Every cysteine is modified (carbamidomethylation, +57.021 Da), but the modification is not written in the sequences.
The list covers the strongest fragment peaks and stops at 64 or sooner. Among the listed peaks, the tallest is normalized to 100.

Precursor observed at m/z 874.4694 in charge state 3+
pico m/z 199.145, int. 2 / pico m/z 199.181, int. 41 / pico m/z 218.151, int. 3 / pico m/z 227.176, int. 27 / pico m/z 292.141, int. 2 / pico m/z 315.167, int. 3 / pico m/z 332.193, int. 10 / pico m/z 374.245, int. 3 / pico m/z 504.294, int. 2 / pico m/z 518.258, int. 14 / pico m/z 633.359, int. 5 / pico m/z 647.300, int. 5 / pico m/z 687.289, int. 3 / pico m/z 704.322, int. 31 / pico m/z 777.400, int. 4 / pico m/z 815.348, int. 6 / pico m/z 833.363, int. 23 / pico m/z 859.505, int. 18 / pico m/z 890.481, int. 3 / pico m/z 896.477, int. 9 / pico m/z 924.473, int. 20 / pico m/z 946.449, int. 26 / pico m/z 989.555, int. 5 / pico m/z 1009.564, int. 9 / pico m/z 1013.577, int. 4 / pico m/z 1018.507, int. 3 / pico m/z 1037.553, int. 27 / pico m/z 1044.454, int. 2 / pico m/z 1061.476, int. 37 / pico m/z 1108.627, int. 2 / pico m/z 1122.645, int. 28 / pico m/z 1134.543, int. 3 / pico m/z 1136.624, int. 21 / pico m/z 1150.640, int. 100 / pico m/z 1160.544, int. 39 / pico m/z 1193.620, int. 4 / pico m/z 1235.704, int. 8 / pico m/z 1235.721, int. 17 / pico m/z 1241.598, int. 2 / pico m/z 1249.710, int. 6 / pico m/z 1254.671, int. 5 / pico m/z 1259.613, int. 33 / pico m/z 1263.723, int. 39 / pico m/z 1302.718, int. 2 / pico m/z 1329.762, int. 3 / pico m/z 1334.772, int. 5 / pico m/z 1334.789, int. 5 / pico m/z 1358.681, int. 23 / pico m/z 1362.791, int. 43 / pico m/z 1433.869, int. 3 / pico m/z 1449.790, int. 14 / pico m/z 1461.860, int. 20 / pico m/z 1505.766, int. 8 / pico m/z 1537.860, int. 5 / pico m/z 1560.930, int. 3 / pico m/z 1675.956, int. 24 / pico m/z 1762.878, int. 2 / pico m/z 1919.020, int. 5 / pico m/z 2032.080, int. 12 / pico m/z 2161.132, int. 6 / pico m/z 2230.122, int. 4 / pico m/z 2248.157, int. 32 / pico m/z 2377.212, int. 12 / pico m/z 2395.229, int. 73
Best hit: ILFSELRPGHIVVVDIEGEGENAK
Chance of being right: 0.99
Molecular formula: C117H189N31O37
Calculated mass: 2620.3861 Da
Error: +0.1 ppm
Cleavages seen: 18 of 23
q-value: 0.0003
Protein match: ATP-dependent Clp protease ATP-binding subunit ClpC1 (clpC4, A0ABY3Z1N9)
Position in protein: 786-809
Order taken from the database: S4-E5, L6-R7, P8-G9, G20-E21, A23-K24
Peaks accounted for: b10 at 1150.64; y22 at 2395.23; b12 at 1362.79; a2 at 199.18; b11 at 1263.72; y11 at 1160.54; y10 at 1061.48; y12 at 1259.61; y21 at 2248.16; y7 at 704.32; a10 at 1122.65; b2 at 227.18; y9 at 946.45; b15 at 1675.96; y8 at 833.36; y13 at 1358.68; b13 at 1461.86; b7 at 859.51; a11 at 1235.72; y5 at 518.26; y22-H2O at 2377.21; y19 at 2032.08; y3 at 332.19; y8-H2O at 815.35; a12 at 1334.79; y23++ at 1254.67; y6 at 647.30; b22-H2O++ at 1193.62; b9 at 1013.58; a13 at 1433.87; b3 at 374.25; y3-NH3 at 315.17; y7-NH3 at 687.29; b14 at 1560.93; y2 at 218.15; y12-H2O at 1241.60; internal PGHIV at 504.29; y10-NH3 at 1044.45; internal VV at 199.15; internal PGH at 292.14

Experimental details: This sample is of Streptomyces rimosus subsp. rimosus origin. Experimental condition: material: cells. The proteins had been digested by trypsin. These spectra were measured on Q Exactive HF. Fragment m/z values are singly charged equivalents where a charge could be assigned, and as recorded otherwise.